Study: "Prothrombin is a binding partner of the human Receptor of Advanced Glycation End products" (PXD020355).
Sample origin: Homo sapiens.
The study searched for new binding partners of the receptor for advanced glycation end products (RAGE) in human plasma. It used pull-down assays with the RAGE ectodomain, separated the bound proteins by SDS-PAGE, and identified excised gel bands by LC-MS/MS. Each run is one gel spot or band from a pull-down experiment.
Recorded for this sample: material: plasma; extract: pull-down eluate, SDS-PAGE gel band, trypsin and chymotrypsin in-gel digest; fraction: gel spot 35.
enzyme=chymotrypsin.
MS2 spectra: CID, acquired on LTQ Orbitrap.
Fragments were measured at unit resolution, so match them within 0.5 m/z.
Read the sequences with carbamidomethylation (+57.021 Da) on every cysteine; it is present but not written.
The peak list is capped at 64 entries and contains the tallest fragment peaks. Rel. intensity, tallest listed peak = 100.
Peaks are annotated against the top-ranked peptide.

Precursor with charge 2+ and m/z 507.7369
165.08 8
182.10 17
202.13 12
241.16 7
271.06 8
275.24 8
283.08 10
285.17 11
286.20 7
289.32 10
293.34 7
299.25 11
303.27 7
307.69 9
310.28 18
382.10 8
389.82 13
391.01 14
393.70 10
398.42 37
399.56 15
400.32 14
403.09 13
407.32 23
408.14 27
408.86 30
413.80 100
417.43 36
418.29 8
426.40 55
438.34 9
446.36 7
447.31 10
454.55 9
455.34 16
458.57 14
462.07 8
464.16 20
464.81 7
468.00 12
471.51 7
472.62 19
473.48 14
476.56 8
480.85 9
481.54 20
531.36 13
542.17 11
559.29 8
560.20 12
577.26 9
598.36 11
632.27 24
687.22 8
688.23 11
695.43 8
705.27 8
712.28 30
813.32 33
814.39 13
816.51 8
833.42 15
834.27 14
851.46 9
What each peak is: y1 +Y (182.10), y2 +K (310.28), y3 +K (438.34), y4 +C (598.36), y5 +N (712.28), y6 +T (813.32), y6(2+) (407.32), b2 +SN (202.13), b3 +T (303.27), b5 +NC (577.26), b6 +K (705.27), b7 +K (833.42), y2-17 (293.34), y5-17 (695.43), y6-18(2+) (398.42), b3-18 (285.17), b5-18 (559.29), b5-17 (560.20), b6-18 (687.22), b6-17 (688.23), a3 (275.24), b7(2+) or b4 (417.43), y6 isotope (814.39)
Match: SNTNCKKY, 99%
Chemical formula: C41H67N13O15S; Theoretical neutral mass: 1013.4600 Da; Mass error: -0.8 ppm; Explained intensity: 36%; Species: Bos taurus; Measured neutral mass: 1013.459 Da; Order taken from the database: S1-N2